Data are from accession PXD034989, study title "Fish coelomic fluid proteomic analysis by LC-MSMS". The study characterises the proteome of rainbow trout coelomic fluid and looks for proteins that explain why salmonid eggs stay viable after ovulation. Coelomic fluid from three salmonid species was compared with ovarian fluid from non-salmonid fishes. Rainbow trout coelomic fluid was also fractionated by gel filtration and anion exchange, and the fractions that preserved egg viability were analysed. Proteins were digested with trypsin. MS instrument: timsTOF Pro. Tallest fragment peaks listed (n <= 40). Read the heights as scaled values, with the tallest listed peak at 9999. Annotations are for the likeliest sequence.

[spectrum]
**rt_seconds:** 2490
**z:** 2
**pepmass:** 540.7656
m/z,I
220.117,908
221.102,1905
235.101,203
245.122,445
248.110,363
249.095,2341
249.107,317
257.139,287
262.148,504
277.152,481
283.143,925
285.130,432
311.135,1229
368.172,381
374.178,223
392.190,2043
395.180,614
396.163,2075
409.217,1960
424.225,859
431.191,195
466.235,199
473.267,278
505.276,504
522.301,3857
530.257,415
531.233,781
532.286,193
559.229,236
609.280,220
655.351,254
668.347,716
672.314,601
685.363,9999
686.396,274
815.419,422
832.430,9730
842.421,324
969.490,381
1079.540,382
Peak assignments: 262.148 y(2), 409.217 y(3), 522.301 y(4), 685.363 y(5), 832.430 y(6), 969.490 y(7), 249.095 b(2), 396.163 b(3), 559.229 b(4), 672.314 b(5), 245.122 y(2)-NH3, 392.190 y(3)-NH3, 505.276 y(4)-NH3, 221.102 a(2), 368.172 a(3), 531.233 a(4), 277.152 YL internal, 283.143 FY-CO internal, 311.135 FY internal
Suggested sequence: (pyro)-QHFYLFSR
Assignment confidence: confident
Modifications: cyclisation to pyroglutamate on the N-terminus; Formula: C53H69N13O12; Matched intensity: 83%; Bonds covered: 6 of 7